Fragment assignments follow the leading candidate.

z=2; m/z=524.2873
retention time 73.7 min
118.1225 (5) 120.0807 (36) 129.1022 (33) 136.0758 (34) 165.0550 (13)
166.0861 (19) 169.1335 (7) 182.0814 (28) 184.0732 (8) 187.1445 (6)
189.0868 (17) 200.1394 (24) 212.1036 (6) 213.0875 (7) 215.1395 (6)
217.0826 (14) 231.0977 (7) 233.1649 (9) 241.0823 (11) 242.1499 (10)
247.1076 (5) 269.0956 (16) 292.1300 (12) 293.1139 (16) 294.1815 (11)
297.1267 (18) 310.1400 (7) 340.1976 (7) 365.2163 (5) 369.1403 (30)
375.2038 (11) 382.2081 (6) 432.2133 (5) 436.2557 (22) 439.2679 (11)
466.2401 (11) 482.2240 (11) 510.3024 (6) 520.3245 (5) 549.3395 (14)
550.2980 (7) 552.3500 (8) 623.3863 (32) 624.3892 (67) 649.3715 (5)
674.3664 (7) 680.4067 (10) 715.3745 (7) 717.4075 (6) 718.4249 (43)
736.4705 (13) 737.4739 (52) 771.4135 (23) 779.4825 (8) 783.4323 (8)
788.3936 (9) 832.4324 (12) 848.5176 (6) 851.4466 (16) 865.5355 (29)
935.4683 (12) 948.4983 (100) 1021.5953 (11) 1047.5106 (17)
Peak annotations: 120.0807 = imm F, 166.0861 = y1, 169.1335 = a2, 269.0956 = y2, 439.2679 = b4, 466.2401 = y8-NH3^2, 520.3245 = b5-H2O, 552.3500 = internal PNKVI, 680.4067 = internal PNKVIQ, 779.4825 = b7, 851.4466 = y7, 948.4983 = y8
Shortlist:
1) VPNKVIQCF (prob. 99%)
PTMs: none | Precursor error: +1.7 ppm | Intensity explained: 24% | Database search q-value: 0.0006 | From protein: Clathrin heavy chain 1 (CLTC, Q00610) | Taxon: Homo sapiens | Observed mass: 1046.560 Da | Order not fixed by the main ion series: N3-K4, V5-Q7
Probably mixed in: KPNGLILQY (2+), giving 182.0814 = y1, 310.1400 = y2, 340.1976 = b3, 510.3024 = b5, 623.3863 = b6, 736.4705 = b7

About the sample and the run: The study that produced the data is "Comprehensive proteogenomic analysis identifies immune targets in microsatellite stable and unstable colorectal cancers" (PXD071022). The sample derives from Homo sapiens. Sample conditions: material: primary tumor tissue (sigmoid colon); clinical group: colon adenocarcinoma; extract: HLA class I peptides (W6/32 immunoprecipitation). Digestion: none; peptides measured without protease treatment. The data come from Orbitrap Ascend.